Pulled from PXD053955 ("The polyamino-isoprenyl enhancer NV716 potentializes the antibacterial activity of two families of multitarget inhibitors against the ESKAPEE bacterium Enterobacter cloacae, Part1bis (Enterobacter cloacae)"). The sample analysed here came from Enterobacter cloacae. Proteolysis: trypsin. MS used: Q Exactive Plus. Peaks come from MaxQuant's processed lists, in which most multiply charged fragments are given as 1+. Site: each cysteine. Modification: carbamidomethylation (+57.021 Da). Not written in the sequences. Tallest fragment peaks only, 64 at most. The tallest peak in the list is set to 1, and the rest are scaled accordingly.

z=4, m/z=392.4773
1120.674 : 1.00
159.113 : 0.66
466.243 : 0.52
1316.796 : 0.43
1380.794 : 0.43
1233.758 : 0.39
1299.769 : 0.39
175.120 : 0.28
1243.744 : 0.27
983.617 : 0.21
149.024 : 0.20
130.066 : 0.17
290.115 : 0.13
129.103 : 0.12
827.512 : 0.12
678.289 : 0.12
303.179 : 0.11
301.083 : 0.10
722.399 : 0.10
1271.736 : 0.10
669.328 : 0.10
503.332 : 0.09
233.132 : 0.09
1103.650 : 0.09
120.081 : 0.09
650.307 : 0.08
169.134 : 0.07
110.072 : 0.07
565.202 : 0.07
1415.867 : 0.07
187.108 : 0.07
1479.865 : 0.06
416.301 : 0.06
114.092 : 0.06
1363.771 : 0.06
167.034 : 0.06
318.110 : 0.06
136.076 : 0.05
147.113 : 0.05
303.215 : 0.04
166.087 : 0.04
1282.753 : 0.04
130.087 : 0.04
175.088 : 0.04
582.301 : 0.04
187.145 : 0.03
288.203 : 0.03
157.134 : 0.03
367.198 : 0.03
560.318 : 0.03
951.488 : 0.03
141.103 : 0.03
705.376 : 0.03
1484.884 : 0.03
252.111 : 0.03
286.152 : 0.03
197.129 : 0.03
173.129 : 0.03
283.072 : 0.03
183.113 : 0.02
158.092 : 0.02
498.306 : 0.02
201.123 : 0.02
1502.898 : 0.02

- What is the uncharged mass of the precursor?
  Applying (m/z − 1.00728) × 4 yields 1565.880 Da.

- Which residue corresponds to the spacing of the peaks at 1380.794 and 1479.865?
  Spacing 99.071 -> valine (V), residue mass 99.068.

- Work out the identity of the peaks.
    175.120 y1+
  303.215 y2+
  416.301 y3+
  503.332 y4+
  827.512 y7+
  983.617 y8+
  1120.674 y9+
  1233.758 y10+
  1380.794 y11+
  1479.865 y12+
  187.108 b2+
  951.488 b8+
  158.092 y1-NH3+
  1103.650 y9-NH3+
  1316.796 y11-CH4SO+
  1363.771 y11-NH3+
  1415.867 y12-CH4SO+
  159.113 a2+
  173.129 int LS-CO
  183.113 int LS-H2O
  201.123 int LS
  110.072 immonium H

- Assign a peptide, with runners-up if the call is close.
  SVM[Oxidation]LHRPNLSLKR
Confidence: confident
Close rivals: none in contention

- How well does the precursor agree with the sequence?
  Error -1.5 ppm vs. calculated m/z 392.4779.

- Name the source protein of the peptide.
  Arginine deiminase (arcA_4, A0A377MAR4), residues 15 to 27 (other genes whose proteins hold it: 1).